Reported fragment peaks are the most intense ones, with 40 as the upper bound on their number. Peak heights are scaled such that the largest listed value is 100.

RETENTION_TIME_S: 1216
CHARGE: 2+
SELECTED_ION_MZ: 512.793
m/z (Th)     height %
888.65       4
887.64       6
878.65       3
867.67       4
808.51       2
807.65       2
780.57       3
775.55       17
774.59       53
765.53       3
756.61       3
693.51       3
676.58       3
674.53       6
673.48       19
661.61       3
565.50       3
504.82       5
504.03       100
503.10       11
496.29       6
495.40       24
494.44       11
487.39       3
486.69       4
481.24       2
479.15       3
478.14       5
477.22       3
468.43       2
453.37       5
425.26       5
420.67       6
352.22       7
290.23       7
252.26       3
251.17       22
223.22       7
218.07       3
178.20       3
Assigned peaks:
mz,ion
504.03,precursor-18^2
774.59,y(8)
251.17,b(2)
673.48,y(7)
775.55,y(8) isotope
223.22,a(2)
352.22,b(3)
887.64,y(9)
674.53,y(7) isotope
756.61,y(8)-18
218.07,y(2)
878.65,b(9)
807.65,b(8)
Potential peptides:
#1 HLTPSASIAK (confidence 99%)
Elemental formula: C45H77N13O14; Calculated monoisotopic mass: 1023.5713 Da; Matched intensity: 65%; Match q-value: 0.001; Protein match: Oligopeptide transport system permease protein (SAMN02745229_00301, A0A1M5QFG9); Residues: 90-99; Protein's organism: Butyrivibrio fibrisolvens; Measured neutral mass: 1023.571 Da

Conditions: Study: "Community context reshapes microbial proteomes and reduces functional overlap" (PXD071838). Peptides were generated by digestion with trypsin. The fragmentation method was CID. MS2 resolution: low (0.5 m/z tolerance).